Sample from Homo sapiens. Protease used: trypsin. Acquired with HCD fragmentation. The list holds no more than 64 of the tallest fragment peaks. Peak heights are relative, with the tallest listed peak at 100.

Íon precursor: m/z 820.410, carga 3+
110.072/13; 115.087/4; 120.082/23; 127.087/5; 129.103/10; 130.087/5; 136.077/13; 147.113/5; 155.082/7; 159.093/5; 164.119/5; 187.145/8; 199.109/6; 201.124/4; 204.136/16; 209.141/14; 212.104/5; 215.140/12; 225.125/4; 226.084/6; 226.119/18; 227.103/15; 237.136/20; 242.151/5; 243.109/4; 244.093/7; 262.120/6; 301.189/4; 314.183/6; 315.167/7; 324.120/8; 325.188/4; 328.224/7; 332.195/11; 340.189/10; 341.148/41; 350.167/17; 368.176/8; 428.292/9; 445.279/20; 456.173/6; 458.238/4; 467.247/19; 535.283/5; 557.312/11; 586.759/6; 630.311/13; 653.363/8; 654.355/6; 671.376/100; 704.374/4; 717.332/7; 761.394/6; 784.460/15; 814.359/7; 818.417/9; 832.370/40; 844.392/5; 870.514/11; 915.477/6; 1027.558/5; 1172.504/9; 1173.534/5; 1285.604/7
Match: HVMVYSDPQDLFNQIPELQGK with an M+1 precursor, favoured, 80%
Measured neutral mass: 2458.208 Da (M+1 peak)
Peak assignments:
110.072/13 <imm(H)>; 115.087/4 <none>; 120.082/23 <imm(F)>; 127.087/5 <none>; 129.103/10 <y1-H2O>; 130.087/5 <y1-NH3>; 136.077/13 <imm(Y)>; 147.113/5 <y1>; 155.082/7 <none>; 159.093/5 <none>; 164.119/5 <none>; 187.145/8 <none>; 199.109/6 <internal PE-CO>; 201.124/4 <none>; 204.136/16 <y2>; 209.141/14 <a2>; 212.104/5 <none>; 215.140/12 <none>; 225.125/4 <b4-H2O 2+>; 226.084/6 <none>; 226.119/18 <internal PQ>; 227.103/15 <internal PE>; 237.136/20 <b2>; 242.151/5 <internal QI>; 243.109/4 <internal NQ>; 244.093/7 <internal QD>; 262.120/6 <internal FN>; 301.189/4 <none>; 314.183/6 <y3-H2O>; 315.167/7 <y3-NH3>; 324.120/8 <none>; 325.188/4 <none>; 328.224/7 <none>; 332.195/11 <y3>; 340.189/10 <internal IPE>; 341.148/41 <internal DPQ>; 350.167/17 <b3-H2O>; 368.176/8 <b3>; 428.292/9 <none>; 445.279/20 <y4>; 456.173/6 <internal DPQD>; 458.238/4 <none>; 467.247/19 <b4>; 535.283/5 <none>; 557.312/11 <none>; 586.759/6 <b10 2+>; 630.311/13 <b5>; 653.363/8 <y6-H2O>; 654.355/6 <y6-NH3>; 671.376/100 <y6>; 704.374/4 <none>; 717.332/7 <none>; 761.394/6 <none>; 784.460/15 <y7>; 814.359/7 <b7-H2O>; 818.417/9 <none>; 832.370/40 <b7>; 844.392/5 <none>; 870.514/11 <none>; 915.477/6 <none>; 1027.558/5 <none>; 1172.504/9 <b10>; 1173.534/5 <none>; 1285.604/7 <b11>